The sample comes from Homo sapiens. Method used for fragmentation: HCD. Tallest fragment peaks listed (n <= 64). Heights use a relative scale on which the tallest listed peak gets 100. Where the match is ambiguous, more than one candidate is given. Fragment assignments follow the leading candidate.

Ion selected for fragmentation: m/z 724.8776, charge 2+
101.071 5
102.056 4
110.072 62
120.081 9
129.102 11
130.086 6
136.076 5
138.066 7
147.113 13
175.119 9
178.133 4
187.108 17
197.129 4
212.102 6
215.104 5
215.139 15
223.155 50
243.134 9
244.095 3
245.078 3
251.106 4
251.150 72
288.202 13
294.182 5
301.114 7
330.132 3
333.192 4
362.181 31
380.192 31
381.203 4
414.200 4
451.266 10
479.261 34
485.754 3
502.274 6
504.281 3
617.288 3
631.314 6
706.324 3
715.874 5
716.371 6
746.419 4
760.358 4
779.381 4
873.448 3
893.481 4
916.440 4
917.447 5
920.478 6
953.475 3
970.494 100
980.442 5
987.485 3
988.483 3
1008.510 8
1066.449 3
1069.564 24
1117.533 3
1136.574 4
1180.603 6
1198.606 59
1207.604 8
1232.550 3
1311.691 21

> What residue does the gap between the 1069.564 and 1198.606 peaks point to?
The match is glutamate (E): gap 129.042, residue mass 129.043.

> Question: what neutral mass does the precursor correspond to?
1447.741 Da, obtained as 2 × (m/z − 1.00728).

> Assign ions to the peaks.
175.119 [y1+ +R], 502.274 [y4+ +NVN], 631.314 [y5+ +E], 760.358 [y6+ +E], 873.448 [y7+ +L], 970.494 [y8+ +P], 485.754 [y8++], 1069.564 [y9+ +V], 1198.606 [y10+ +E], 1311.691 [y11+ +L], 251.150 [b2+ +HL], 380.192 [b3+ +E], 479.261 [b4+ +V], 953.475 [y8-NH3+], 1180.603 [y10-H2O+], 362.181 [b3-H2O+], 223.155 [a2+], 451.266 [a4+], 715.874 [precursor-H2O++], 716.371 [precursor-NH3++], 197.129 [int(VP)], 215.139 [int(LE-CO)], 243.134 [int(LE)], 244.095 [int(EN)], 102.056 [imm(E)], 110.072 [imm(H)]

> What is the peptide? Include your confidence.
HLEVPLEENVNR
P(correct): 0.99

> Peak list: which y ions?
y1, y4, y5, y6, y7, y8, y9, y10 and y11.

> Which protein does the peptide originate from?
Coiled-coil domain-containing protein 124 (CCDC124, Q96CT7), residues 123 to 134.